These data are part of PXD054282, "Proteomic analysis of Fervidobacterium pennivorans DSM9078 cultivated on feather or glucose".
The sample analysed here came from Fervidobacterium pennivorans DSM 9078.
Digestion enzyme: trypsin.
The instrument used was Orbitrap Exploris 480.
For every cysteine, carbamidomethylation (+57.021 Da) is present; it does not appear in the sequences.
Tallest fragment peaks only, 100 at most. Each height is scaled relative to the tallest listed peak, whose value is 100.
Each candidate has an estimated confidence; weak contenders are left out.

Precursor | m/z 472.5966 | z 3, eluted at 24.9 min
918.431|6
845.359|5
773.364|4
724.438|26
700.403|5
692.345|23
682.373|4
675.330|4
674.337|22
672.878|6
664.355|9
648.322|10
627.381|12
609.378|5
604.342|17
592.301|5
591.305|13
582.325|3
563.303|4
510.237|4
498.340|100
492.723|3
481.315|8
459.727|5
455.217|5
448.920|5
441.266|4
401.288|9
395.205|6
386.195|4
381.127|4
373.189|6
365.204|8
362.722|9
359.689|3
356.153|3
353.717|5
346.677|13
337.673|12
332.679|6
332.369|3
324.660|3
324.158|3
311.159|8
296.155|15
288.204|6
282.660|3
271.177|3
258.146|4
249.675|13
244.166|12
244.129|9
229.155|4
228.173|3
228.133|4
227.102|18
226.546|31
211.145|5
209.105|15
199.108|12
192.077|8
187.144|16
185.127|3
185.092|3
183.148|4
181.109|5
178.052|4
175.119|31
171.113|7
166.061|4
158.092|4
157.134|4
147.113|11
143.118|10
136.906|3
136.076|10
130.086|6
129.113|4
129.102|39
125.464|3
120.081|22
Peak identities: 175.119 (y1 +R), 288.204 (y2 +L), 401.288 (y3 +L), 498.340 (y4 +P), 249.675 (y4^2), 627.381 (y5 +E), 724.438 (y6 +P), 362.722 (y6^2), 604.342 (y10^2), 672.878 (y11^2 +H), 448.920 (y11^3), 209.105 (b2 +AH), 365.204 (b3 +R), 591.305 (b5 +PE), 296.155 (b5^2), 692.345 (b6 +T), 346.677 (b6^2), 395.205 (b7^2 +P), 918.431 (b8 +E), 459.727 (b8^2), 158.092 (y1-NH3), 271.177 (y2-NH3), 481.315 (y4-NH3), 609.378 (y5-H2O), 353.717 (y6-H2O^2), 664.355 (y11-NH3^2), 674.337 (b6-H2O), 675.330 (b6-NH3), 337.673 (b6-H2O^2), 386.195 (b7-H2O^2), 181.109 (a2), 563.303 (a5), 171.113 (internal-TP-CO), 183.148 (internal-PL-CO), 199.108 (internal-TP), 211.145 (internal-PL), 227.102 (internal-PE), 324.158 (internal-PEP), 129.113 (immonium R)
ID: AHRPETPEPLLR
Chance of being right: 0.99
Competing matches: -
Mods: none
Elemental formula: C62H102N20O18
Theoretical neutral mass: 1414.7681 Da
Explained intensity: 61%
Cleavages seen: 10 of 11
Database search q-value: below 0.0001
Protein match: DNA polymerase I (polA, H9UAM5)
Position in protein: 79-90
Taxon: Fervidobacterium pennivorans
Measured neutral mass: 1414.768 Da
Residues whose order the peaks leave open: P4-E5